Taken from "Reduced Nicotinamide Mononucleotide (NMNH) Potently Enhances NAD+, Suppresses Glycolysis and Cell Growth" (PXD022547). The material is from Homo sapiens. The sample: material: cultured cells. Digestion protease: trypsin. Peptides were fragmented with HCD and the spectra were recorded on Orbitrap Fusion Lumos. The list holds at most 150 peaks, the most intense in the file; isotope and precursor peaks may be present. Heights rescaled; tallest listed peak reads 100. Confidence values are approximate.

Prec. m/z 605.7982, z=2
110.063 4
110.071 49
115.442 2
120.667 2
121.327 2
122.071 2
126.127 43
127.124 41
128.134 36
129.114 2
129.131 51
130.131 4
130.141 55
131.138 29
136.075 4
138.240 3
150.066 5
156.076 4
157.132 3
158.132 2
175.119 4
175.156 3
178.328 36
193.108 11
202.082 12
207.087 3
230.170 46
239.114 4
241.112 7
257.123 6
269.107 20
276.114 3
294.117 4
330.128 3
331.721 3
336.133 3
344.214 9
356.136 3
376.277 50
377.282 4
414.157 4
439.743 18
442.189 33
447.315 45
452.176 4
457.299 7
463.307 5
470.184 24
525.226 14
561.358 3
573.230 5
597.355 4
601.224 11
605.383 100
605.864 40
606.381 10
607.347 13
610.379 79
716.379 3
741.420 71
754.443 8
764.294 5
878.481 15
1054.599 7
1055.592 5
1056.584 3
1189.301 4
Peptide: GGSMHMYAK[TMT6plex] - 99%
Error: -1.6 ppm | Bond coverage: 6 of 8 | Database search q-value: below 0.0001 | Protein match: Pyruvate dehydrogenase E1 component subunit alpha, somatic form, mitochondrial (PDHA1, P08559) | Location: 150-158 | Organism: Homo sapiens | Measured neutral mass: 1209.582 Da
Fragment assignments: 110.071 Imm-H, 126.127 reporter ion, 127.124 reporter ion, 128.134 reporter ion, 129.131 reporter ion, 130.131 reporter ion, 130.141 reporter ion, 131.138 reporter ion, 136.075 Imm-Y, 202.082 b3, 230.170 tag ion, 241.112 internal MH-CO, 269.107 internal MH, 376.277 y1, 377.282 y1+i, 439.743 y5(2+), 442.189 a5, 447.315 y2, 452.176 b5-H2O, 470.184 b5, 573.230 a6, 601.224 b6, 610.379 y3, 741.420 y4, 764.294 b7, 878.481 y5